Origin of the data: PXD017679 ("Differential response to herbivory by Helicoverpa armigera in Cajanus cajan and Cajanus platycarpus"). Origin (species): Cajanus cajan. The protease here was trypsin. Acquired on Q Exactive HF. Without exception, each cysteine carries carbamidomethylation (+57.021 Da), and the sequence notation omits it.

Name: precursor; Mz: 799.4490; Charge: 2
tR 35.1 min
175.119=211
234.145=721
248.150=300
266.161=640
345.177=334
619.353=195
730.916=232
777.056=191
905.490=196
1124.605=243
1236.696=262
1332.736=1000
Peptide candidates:
1) HKGKLETESLLQSK	0.90
Modified residues: none | Calculated monoisotopic mass: 1596.8835 Da | Mass error: -0.0 ppm | Matched intensity: 81% | Bond coverage: 5 of 13 | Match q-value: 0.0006 | Species: Cajanus cajan | Neutral mass: 1596.883 Da
Fragment annotation: 234.145: y(2) | 248.150: b(2)-H2O | 266.161: b(2) | 345.177: y(3)-NH3 | 730.916: y(13)++ | 905.490: y(8) | 1236.696: b(11) | 1332.736: y(12)